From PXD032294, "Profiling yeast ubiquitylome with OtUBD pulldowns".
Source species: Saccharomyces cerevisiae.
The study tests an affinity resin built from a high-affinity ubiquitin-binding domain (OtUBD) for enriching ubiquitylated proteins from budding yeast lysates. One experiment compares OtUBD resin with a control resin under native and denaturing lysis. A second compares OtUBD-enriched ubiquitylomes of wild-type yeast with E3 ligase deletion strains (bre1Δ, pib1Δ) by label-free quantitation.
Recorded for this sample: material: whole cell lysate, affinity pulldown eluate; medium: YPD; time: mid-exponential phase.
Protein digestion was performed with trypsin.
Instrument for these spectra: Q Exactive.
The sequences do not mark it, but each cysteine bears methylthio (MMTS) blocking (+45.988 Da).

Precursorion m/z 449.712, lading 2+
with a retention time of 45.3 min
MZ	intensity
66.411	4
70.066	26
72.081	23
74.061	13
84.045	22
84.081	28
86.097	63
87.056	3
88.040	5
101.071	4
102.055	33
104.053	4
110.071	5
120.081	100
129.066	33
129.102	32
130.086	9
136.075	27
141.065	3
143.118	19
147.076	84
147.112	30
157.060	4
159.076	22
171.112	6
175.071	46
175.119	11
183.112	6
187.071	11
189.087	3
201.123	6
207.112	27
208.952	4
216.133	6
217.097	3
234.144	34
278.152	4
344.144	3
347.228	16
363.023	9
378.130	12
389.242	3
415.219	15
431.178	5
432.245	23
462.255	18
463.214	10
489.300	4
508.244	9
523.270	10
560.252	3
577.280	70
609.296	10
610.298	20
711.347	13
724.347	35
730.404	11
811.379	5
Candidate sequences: {"SSFN[Deamidated]DISK": "99%"}
Modified residues: deamidation on N4 | Elemental formula: C38H59N9O16 | Theoretical neutral mass: 897.4080 Da | Backbone bonds with an ion: 7 of 7 | Species: Saccharomyces cerevisiae | Order taken from the database: none
Labelled peaks:
84.081	Imm-K-17
86.097	Imm-L/I
88.040	Imm-D
120.081	Imm-F
129.102	y1-18
130.086	y1-17
147.076	a2
147.112	y1
157.060	b2-18
175.071	b2
183.112	internal-IS-18
201.123	internal-IS
216.133	y2-18
234.144	y2
344.144	internal-N[Deamidated]DI
347.228	y3
378.130	internal-FN[Deamidated]D
431.178	internal-N[Deamidated]DIS
462.255	y4
560.252	y5-17
577.280	y5
724.347	y6
811.379	y7